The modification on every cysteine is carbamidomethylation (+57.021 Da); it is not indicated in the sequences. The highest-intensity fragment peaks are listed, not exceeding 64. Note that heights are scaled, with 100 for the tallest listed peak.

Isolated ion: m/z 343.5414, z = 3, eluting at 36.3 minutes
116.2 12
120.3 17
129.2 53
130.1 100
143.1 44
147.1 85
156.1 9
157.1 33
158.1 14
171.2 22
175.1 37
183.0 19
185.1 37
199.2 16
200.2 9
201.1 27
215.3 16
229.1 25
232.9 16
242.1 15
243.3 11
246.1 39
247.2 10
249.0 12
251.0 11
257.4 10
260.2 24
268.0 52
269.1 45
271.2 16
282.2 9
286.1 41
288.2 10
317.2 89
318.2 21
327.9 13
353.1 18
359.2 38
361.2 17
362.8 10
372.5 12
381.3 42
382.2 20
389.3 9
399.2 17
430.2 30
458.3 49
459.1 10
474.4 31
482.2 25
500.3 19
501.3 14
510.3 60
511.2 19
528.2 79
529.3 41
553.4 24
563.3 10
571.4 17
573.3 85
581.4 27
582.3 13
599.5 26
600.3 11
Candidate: ERLEALGLK (99%)
Molecular formula: C45H81N13O14 | Backbone bonds with an ion: 7 of 8 | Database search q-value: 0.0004 | Protein match: Endoribonuclease L-PSP (BK022_25960, A0A1S1P1T9) | Species: Methylorubrum extorquens
Annotation: 147.1 y1 | 260.2 y2 | 286.1 b2 | 317.2 y3 | 372.5 y7^2 | 399.2 b3 | 430.2 y4 | 528.2 b4

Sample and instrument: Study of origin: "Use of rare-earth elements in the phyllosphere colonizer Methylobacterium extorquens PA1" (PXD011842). Sampled organism(s): Methylorubrum extorquens PA1. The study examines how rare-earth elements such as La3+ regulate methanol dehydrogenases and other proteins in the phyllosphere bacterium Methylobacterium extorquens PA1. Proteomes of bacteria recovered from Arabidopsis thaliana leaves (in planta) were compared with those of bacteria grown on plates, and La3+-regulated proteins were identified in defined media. Sample conditions: strain: PA1; material: bacterial cells. Protease for the digest: trypsin. The measurements used Orbitrap Fusion as the mass spectrometer and HCD for fragmentation. MS2 resolution: low (0.5 m/z tolerance).